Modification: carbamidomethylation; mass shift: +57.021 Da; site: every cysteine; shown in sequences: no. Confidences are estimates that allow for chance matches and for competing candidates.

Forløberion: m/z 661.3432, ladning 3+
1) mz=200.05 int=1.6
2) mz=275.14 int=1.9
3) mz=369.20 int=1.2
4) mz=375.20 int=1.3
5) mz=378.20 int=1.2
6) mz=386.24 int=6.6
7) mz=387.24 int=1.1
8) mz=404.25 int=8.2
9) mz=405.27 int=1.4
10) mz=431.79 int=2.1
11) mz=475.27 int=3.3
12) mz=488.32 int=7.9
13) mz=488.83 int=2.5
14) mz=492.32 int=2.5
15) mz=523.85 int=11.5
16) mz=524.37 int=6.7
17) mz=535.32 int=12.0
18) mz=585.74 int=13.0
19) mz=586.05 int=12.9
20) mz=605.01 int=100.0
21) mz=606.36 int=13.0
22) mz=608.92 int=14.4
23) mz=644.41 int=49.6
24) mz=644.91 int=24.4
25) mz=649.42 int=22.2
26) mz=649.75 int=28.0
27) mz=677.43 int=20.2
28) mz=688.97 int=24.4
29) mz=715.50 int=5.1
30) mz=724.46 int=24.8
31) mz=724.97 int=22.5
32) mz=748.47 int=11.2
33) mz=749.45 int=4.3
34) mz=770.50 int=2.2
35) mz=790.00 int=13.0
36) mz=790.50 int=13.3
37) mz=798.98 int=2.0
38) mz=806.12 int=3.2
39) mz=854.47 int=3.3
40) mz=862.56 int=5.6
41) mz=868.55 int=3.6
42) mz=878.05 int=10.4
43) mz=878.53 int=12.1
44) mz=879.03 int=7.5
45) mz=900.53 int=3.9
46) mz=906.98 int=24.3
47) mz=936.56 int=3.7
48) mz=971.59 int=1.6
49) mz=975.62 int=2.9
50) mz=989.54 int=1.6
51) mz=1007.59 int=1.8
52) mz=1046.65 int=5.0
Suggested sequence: (carb)-RLPSAFFLASTAAAMEQK
P(correct): 0.80
Competing matches: other (0.20)
Assigned peaks:
y3-H2O 386.24
y3-H2O M+1 387.24
y3 404.25
y3 M+1 405.27
b7 2+ 431.79
b8 2+ 488.32
b9 2+ 523.85
y4 535.32
y5 606.36
b11-H2O 2+ 608.92
b12-H2O 2+ 644.41
y6 677.43
b13 2+ 688.97
b14 2+ 724.46
y7 748.47
y7 M+1 749.45
b15 2+ 790.00
b16 2+ 854.47
b7 862.56
y9 936.56
b8 975.62
y10 1007.59
b9 1046.65

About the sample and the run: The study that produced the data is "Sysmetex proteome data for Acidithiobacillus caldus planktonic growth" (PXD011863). The sample is from Acidithiobacillus caldus. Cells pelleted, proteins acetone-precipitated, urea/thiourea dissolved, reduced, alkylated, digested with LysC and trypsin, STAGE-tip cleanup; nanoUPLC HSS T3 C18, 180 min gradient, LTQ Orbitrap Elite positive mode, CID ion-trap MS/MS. Sample conditions: material: planktonic cells. The peptides come from proteins digested with trypsin. Note that the instrument was LTQ Orbitrap Elite. Fragments were measured at unit resolution, so match them within 0.5 m/z.